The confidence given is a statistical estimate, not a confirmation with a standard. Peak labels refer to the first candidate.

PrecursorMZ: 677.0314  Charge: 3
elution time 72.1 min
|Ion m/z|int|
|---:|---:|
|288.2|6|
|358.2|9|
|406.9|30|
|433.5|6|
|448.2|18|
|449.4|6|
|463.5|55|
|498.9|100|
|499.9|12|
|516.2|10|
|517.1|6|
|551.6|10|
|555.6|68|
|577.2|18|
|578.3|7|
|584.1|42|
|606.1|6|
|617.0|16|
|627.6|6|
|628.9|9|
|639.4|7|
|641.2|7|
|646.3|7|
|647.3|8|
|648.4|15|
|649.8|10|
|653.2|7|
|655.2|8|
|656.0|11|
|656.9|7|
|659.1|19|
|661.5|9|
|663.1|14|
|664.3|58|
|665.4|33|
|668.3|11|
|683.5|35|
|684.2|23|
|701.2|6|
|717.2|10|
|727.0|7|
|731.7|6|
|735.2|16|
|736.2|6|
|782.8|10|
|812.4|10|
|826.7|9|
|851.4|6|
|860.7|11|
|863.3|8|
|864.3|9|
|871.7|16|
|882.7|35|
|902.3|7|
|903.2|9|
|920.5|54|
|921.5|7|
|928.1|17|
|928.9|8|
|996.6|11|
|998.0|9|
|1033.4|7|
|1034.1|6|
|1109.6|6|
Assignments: 288.2 = y2 | 448.2 = y3 | 577.2 = y4 | 664.3 = y5 | 735.2 = y6 | 863.3 = y7 | 920.5 = y8 | 1033.4 = y9 | 358.2 = b1 | 812.4 = b5 | 406.9 = b5²⁺ | 463.5 = b6²⁺ | 996.6 = b7 | 498.9 = b7²⁺ | 1109.6 = b8 | 555.6 = b8²⁺ | 584.1 = b9²⁺ | 683.5 = b11²⁺ | 727.0 = b12²⁺ | 871.7 = b14²⁺ | 928.1 = b15²⁺ | 646.3 = y5-H2O | 449.4 = y3 isotope | 578.3 = y4 isotope | 736.2 = y6 isotope | 921.5 = y8 isotope
ID: (+229.16)-QPPLM(+15.99)LALGQASEC(+57.02)LR
Match confidence: 99%
Modifications: a TMT 6/10/11-plex tag on the N-terminus, oxidation on M5 and carbamidomethylation on C14 | Molecular formula: C84[13C]4H150N23[15N]O26S2 | Error: +1.2 ppm | Matched intensity: 60% | Cleavages seen: 12 of 15 | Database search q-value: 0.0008 | Observed mass: 2028.072 Da | Residues whose order the peaks leave open: P2-M5

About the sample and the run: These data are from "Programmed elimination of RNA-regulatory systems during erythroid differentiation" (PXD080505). Species in the dataset: Homo sapiens and Mus musculus. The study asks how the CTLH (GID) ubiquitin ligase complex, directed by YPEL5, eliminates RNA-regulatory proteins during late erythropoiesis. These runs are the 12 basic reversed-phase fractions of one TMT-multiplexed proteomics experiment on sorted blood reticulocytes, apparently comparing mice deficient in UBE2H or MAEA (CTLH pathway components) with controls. Conditions of this sample: material: sorted blood reticulocytes; method: TMT multiplexed, SPS-MS3 with FAIMS; fraction: BPRP fraction 09. Digestion protease: trypsin. Fragmentation mode: CID. MS2 resolution: low (0.5 m/z tolerance).